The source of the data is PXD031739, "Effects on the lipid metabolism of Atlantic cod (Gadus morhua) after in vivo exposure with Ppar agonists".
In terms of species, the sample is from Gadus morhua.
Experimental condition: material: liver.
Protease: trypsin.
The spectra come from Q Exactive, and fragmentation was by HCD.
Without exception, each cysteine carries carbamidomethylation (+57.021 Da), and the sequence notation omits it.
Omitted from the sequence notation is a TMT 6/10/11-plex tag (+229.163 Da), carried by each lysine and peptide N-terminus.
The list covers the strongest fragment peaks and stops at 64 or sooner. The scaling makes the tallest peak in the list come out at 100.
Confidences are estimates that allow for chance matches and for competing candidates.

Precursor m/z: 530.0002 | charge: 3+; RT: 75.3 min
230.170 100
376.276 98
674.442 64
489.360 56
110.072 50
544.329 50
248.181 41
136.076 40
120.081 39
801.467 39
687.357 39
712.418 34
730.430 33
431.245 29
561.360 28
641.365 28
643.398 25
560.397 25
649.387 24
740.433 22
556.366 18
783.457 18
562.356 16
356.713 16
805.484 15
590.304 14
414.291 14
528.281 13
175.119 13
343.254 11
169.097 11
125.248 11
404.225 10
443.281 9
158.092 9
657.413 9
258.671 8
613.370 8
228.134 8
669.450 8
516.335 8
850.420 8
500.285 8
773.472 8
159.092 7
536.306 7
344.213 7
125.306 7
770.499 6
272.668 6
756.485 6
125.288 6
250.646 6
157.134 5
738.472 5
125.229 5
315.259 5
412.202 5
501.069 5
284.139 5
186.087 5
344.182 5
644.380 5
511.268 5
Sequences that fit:
1. NSIVSAINALK, probability 99%
Mods: only the fixed ones; Chemical formula: C65[13C]8H128N16[15N]2O20; Theoretical neutral mass: 1586.9761 Da; Precursor error: +1.7 ppm; Intensity explained: 50%; Bonds covered: 10 of 10; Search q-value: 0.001; Taxon: Gadus morhua; Neutral mass: 1586.979 Da; Residues whose order the peaks leave open: none
Ions assigned: 158.092 internal-NA-CO | 186.087 internal-NA | 228.134 internal-IN | 230.170 whole tag | 344.213 b1+ | 376.276 y1+ | 431.245 b2+ | 489.360 y2+ | 516.335 a3+ | 544.329 b3+ | 560.397 y3+ | 643.398 b4+ | 657.413 y4-NH3+ | 674.442 y4+ | 712.418 b5-H2O+ | 730.430 b5+ | 770.499 y5-NH3+ | 773.472 a6+ | 783.457 b6-H2O+ | 801.467 b6+